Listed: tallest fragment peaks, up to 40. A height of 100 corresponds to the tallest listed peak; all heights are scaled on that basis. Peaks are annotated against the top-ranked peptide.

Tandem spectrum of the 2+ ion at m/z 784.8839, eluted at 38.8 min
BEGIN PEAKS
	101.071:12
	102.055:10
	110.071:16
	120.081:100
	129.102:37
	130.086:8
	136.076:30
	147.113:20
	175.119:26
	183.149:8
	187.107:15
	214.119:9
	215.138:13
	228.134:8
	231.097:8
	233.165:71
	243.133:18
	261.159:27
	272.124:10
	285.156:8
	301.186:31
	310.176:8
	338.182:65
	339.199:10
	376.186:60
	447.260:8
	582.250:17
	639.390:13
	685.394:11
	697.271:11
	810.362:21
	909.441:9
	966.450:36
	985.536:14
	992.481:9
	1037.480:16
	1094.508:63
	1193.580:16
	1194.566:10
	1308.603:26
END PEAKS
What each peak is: 102.06 is imm. E | 120.08 is imm. F | 136.08 is imm. Y | 175.12 is y1 | 228.13 is internal-VGA | 233.17 is a2 | 261.16 is b2 | 272.12 is internal-DVG | 285.16 is internal-VGAG | 338.18 is y2 | 376.19 is b3 | 582.25 is y4 | 697.27 is y5 | 810.36 is y6 | 966.45 is y8 | 1037.48 is y9 | 1094.51 is y10 | 1193.58 is y11 | 1308.60 is y12
Leading candidate: FIDVGAGVIDEDYR - confident
Mods: none
Share of listed intensity explained: 68%
Taxon: Homo sapiens

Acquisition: The specimen is from Homo sapiens. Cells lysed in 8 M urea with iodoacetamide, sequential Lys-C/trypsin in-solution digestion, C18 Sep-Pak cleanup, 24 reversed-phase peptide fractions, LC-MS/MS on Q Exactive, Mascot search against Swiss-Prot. Sample details: run type: fraction series; strain: MHCC97H; material: cells; health: hepatocellular carcinoma; method: Q Exactive, data-dependent LC-MS/MS. Fragmentation by HCD.